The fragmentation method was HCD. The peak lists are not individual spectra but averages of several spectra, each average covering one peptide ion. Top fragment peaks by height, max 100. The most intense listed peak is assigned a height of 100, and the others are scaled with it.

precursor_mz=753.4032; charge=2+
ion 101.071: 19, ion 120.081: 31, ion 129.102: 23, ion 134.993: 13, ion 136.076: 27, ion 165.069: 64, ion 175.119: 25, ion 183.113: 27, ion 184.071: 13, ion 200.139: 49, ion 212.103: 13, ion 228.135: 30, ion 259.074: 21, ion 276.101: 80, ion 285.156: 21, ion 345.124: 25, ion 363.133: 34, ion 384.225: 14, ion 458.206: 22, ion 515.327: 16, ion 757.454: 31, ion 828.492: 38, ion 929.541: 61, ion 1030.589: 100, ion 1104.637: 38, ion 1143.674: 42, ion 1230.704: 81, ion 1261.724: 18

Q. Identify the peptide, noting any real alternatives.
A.
#1 M[+15.9949]QSLTTALENLLR: 99%

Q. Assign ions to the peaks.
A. 1030.589 is y9; 1230.704 is y11; 276.101 is b2; 929.541 is y8; 200.139 is int(NL-28); 1143.674 is y10; 828.492 is y7; 363.133 is b3; 757.454 is y6; 228.135 is int(NL); 345.124 is b3-18; 175.119 is y1; 458.206 is b4-18; 259.074 is b2-17; 101.071 is imm. Q; 515.327 is y4; 212.103 is b2-64